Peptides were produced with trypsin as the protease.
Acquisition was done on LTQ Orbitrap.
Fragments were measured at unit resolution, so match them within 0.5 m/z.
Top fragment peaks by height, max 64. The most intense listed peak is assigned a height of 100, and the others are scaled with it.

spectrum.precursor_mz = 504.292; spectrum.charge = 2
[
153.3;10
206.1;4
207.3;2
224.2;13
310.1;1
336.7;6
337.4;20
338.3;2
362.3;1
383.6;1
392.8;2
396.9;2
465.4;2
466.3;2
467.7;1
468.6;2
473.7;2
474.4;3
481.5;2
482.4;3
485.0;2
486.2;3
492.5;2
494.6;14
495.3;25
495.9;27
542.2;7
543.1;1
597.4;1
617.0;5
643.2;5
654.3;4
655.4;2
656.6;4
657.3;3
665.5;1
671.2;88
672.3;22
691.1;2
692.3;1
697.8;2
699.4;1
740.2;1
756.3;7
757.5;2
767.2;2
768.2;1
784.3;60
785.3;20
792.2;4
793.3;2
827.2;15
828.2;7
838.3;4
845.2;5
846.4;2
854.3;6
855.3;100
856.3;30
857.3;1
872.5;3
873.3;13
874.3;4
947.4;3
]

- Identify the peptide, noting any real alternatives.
  R(+6)FTMELAK(+6) - 0.99

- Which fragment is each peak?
  206.1 y2-H2O+ | 224.2 y2+ | 337.4 y3+ | 466.3 y4+ | 495.3 p-H2O++ | 542.2 b4+ | 543.1 b4+ isotope | 643.2 a5+ | 654.3 b5-NH3+ | 655.4 b5-NH3+ isotope | 671.2 b5+ | 672.3 b5+ isotope | 756.3 a6+ | 767.2 b6-NH3+ | 768.2 b6-NH3+ isotope | 784.3 b6+ | 785.3 b6+ isotope | 827.2 y7-H2O+ or a7+ | 838.3 b7-NH3+ | 855.3 b7+ | 856.3 b7+ isotope